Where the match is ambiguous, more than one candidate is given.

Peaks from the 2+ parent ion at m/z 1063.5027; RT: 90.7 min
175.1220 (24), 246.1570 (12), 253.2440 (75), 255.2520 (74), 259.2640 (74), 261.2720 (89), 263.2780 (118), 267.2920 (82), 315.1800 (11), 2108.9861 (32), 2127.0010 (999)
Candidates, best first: {"[TMTpro]-C[Carbamidomethyl]EDLSVNQDLADTDAR": "possible"}
Neutral mass: 2124.991 Da
Marked peaks:
175.1220 24 y1
246.1570 12 y2
253.2440 75 ?
255.2520 74 ?
259.2640 74 ?
261.2720 89 ?
263.2780 118 ?
267.2920 82 ?
315.1800 11 ?
2108.9861 32 ?
2127.0010 999 ?

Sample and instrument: Source species: Cricetulus griseus. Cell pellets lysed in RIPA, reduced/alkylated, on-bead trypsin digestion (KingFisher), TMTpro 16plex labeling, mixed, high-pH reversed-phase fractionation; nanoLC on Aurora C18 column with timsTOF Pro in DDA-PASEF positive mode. Sample conditions: run type: fraction series; strain: CHO-K1 GS; material: cells; extract: tryptic peptides, high pH reversed-phase fraction; fraction: fraction 1. Cleaved with trypsin. Note that the instrument was timsTOF Pro.